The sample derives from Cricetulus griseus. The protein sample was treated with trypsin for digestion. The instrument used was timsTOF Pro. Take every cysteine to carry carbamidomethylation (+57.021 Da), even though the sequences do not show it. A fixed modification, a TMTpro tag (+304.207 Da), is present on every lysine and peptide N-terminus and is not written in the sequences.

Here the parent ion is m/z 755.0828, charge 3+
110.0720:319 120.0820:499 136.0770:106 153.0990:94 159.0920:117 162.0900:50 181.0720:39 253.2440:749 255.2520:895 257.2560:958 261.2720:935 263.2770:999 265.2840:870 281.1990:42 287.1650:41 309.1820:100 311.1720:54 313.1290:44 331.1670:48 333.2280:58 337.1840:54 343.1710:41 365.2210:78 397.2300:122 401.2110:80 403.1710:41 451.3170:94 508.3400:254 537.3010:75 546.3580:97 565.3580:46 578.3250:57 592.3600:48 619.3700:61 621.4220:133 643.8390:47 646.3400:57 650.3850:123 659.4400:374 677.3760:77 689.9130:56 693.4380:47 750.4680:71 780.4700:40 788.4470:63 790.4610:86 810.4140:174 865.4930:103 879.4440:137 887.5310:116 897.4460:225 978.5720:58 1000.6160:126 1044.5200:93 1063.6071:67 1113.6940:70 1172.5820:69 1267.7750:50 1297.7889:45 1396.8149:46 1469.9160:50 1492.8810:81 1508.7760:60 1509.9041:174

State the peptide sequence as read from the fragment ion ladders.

The precursor's neutral mass is 2262.227 Da, given m/z 755.0828 and charge 3+.

y ions: C-terminus first, starting mass water plus a proton (19.018):
y1 451.3170: +432.2992 = K(+304.21)
y2 508.3400: +57.0230 = G
y3 621.4220: +113.0820 = L/I
y4 750.4680: +129.0460 = E
y5 865.4930: +115.0250 = D
y6 978.5720: +113.0790 = L/I
Delta (MH+ - last y): 1284.66 = a gap that this step does not resolve

b ladder as read from the N-terminus, with a proton (1.007) as the base:
b2 537.3010: +536.2937 = a gap that could be M + T, after taking off the terminal +304.21
b3 650.3850: +113.0840 = L/I
b4 810.4140: +160.0290 = C(+57.02)
b5 897.4460: +87.0320 = S
b6 1044.5200: +147.0740 = F
b7 1172.5820: +128.0620 = Q

The complement of y 978.5720 lies 113.09 from b 1172.5820: L/I

What the steps support is <gap 536.2937>LCSFQLLDELGK; they leave the rest open. L = Leu or Ile.

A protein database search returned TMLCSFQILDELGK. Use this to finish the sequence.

The gap of 536.2937 is [TMTpro]-TM, calculated 536.295.
Its calculated mass is 2262.225 Da, and the precursor gives 2262.227.

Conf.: very high
Peak assignments: [(120.08, "immonium F"), (451.32, "y1"), (508.34, "y2"), (537.30, "b2"), (621.42, "y3"), (650.39, "b3"), (750.47, "y4"), (810.41, "b4"), (865.49, "y5"), (879.44, "b5-H2O"), (897.45, "b5"), (978.57, "y6"), (1044.52, "b6"), (1172.58, "b7")]